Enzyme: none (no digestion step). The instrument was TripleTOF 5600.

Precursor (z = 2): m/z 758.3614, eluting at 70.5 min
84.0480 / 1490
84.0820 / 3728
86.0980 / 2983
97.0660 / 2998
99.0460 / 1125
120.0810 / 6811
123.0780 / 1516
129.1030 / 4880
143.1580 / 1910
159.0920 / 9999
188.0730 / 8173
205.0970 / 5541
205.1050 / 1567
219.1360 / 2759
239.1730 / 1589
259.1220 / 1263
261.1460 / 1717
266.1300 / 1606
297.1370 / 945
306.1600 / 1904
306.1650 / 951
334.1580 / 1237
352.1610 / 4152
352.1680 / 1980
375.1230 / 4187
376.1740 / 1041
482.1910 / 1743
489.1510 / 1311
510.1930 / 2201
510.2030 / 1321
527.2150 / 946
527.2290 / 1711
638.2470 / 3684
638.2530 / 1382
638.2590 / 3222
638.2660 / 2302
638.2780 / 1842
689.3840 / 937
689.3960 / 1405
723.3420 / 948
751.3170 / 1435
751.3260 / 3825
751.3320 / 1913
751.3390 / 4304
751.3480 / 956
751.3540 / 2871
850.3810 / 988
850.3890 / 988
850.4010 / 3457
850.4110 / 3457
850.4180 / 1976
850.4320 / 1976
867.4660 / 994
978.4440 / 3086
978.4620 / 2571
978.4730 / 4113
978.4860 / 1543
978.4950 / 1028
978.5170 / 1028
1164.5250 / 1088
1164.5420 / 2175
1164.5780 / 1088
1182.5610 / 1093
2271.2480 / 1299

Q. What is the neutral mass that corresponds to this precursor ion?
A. 1514.708 Da, from (m/z − 1.00728) × 2.

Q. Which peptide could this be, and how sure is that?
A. DEQHQLVQWFW
Chance of being right: 0.99

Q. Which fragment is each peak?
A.
  205.10 y1
  352.17 y2
  510.19 b4
  638.25 b5
  751.34 b6
  376.17 b6²⁺
  850.40 b7
  978.46 b8
  1164.54 b9
  723.34 a6
  86.10 immonium L/I
  120.08 immonium F
  159.09 immonium W

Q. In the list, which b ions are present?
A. b4, b5, b6, b7, b8 and b9.

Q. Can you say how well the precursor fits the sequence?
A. Using the theoretical m/z of 758.3544, one obtains an error of +9.2 ppm.